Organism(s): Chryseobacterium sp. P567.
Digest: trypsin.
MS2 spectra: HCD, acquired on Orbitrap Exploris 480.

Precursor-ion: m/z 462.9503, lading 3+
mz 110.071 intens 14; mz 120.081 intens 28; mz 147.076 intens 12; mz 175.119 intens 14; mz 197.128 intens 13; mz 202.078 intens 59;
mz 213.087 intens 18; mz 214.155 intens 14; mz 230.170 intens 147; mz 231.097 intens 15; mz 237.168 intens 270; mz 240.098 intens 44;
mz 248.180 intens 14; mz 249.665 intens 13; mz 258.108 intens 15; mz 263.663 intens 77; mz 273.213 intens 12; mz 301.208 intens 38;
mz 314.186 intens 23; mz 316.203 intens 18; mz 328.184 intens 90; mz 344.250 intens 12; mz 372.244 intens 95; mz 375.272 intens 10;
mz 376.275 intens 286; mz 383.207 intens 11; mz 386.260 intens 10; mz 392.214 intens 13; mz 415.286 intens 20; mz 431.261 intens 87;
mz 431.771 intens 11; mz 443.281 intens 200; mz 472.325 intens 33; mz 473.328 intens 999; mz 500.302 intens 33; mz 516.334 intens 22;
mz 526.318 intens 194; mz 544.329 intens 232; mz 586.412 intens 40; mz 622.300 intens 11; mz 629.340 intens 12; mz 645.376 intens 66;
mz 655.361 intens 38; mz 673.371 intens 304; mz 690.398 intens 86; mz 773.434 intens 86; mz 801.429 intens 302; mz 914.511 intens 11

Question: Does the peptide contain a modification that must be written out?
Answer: Yes. Modification(s): a TMT 6/10/11-plex tag on the N-terminus and a TMT 6/10/11-plex tag on K9.

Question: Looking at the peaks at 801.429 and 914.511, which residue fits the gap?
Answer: Peak-to-peak difference 113.082; matches leucine or isoleucine (L/I), residue mass 113.084.

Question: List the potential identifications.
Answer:
1. [TMT6plex]-AAATEQLPK[TMT6plex], 99%

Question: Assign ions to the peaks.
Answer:
376.275 y1
473.328 y2
237.168 y2++
586.412 y3
301.208 b1
372.244 b2
443.281 b3
544.329 b4
673.371 b5
801.429 b6
914.511 b7
526.318 b4-H2O
655.361 b5-H2O
273.213 a1
344.250 a2
415.286 a3
516.334 a4
645.376 a5
773.434 a6
213.087 internal TE-H2O
231.097 internal TE
240.098 internal EQ-H2O
258.108 internal EQ
230.170 intact tag